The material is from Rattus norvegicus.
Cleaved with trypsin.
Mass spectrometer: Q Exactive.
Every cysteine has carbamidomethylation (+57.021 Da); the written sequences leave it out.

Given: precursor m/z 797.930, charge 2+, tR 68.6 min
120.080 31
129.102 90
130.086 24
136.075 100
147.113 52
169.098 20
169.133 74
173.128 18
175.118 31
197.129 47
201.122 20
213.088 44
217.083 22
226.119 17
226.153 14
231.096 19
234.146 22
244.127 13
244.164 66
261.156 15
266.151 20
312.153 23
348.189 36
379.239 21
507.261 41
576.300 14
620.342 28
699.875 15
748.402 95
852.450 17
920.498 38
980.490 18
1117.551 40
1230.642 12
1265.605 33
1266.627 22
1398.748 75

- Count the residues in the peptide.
  A total of 14 residues.

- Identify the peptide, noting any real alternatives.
  VPPAIHQLYLDSNK
Match probability: 99%
Could also be: none

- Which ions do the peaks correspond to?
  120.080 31 ?
129.102 90 y1-H2O
130.086 24 y1-NH3
136.075 100 Y immonium
147.113 52 y1
169.098 20 internal-PA
169.133 74 a2
173.128 18 ?
175.118 31 ?
197.129 47 b2
201.122 20 ?
213.088 44 ?
217.083 22 ?
226.119 17 ?
226.153 14 ?
231.096 19 ?
234.146 22 ?
244.127 13 y2-NH3
244.164 66 ?
261.156 15 y2
266.151 20 internal-PPA
312.153 23 ?
348.189 36 y3
379.239 21 ?
507.261 41 ?
576.300 14 y5
620.342 28 ?
699.875 15 y12++
748.402 95 y13++
852.450 17 y7
920.498 38 ?
980.490 18 ?
1117.551 40 ?
1230.642 12 y10
1265.605 33 ?
1266.627 22 ?
1398.748 75 y12

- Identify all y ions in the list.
  y1, y2, y3, y5, y7, y10, y12 and y13.

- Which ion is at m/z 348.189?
  At m/z 348.189 the ion is y3, which denotes the last 3 residues (SNK), charge 1+.

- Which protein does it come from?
  Prolargin (Prelp, Q9EQP5), residues 235 to 248.